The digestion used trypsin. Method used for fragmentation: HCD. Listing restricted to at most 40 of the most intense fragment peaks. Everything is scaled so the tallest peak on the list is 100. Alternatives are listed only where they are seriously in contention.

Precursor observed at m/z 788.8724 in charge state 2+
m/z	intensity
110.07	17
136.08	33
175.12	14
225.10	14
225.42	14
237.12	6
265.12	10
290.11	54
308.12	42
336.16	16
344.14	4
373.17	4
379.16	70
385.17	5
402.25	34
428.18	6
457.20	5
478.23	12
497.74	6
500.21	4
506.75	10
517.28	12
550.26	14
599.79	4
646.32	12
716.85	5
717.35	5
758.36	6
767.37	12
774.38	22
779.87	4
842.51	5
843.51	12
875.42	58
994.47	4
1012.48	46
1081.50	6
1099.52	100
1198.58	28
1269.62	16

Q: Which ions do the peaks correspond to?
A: 1099.52 = y9; 379.16 = b3; 875.42 = y7; 290.11 = b2-H2O; 1012.48 = y8; 308.12 = b2; 402.25 = y3; 136.08 = imm Y; 1198.58 = y10; 774.38 = y6; 110.07 = imm H; 1269.62 = y11; 175.12 = y1; 225.10 = int. SH; 550.26 = y9^2+; 478.23 = b4; 646.32 = y5; 517.28 = y4; 506.75 = y8^2+; 1081.50 = y9-H2O; 497.74 = y8-H2O^2+; 717.35 = y12^2+ isotope; 716.85 = y12^2+; 599.79 = y10^2+; 994.47 = y8-H2O; 779.87 = precursor-H2O^2+

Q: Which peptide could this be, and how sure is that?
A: [Carbamyl]-TYAVSHTQEDLNR (0.90)

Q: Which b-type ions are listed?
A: b2, b3 and b4.